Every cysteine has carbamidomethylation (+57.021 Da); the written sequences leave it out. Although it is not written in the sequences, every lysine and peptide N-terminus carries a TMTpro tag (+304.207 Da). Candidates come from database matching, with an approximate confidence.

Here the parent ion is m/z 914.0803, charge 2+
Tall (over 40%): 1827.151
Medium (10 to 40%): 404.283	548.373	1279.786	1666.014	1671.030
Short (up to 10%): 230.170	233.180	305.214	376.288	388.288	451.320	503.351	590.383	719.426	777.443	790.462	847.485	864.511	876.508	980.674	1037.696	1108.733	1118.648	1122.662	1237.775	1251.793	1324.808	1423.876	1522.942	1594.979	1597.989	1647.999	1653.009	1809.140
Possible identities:
* VVSEAGKPK	0.99
PTMs: only the fixed ones
Molecular formula: C64[13C]21H146N14[15N]6O22
Matched intensity: 69%
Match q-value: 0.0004
Protein: Heat shock-related 70 kDa protein 2 (HSPA2, A0A9F2WGJ4)
Position in protein: 95-103
Measured neutral mass: 1826.146 Da
Residues the ladder does not order: none
Peak labels:
- y1 +K, 451.320
- y2 +P, 548.373
- y3 +K, 980.674
- y4 +G, 1037.696
- y5 +A, 1108.733
- y6 +E, 1237.775
- y7 +S, 1324.808
- y8 +V, 1423.876
- b1 +V, 404.283
- b2 +V, 503.351
- b3 +S, 590.383
- b4 +E, 719.426
- b5 +A, 790.462
- b6 +G, 847.485
- b7 +K, 1279.786
- a1, 376.288
- a7, 1251.793
- p, 1827.151
- cleaved tag, 305.214

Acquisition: The material is from Python bivittatus. Sample details: material: heart ventricle tissue; mixed: pooled feeding timepoints (TMT multiplex). Protein cleavage by trypsin. Measurements were performed with Q Exactive HF-X as the instrument. Charge deconvolution was applied to those fragments whose charge was readable.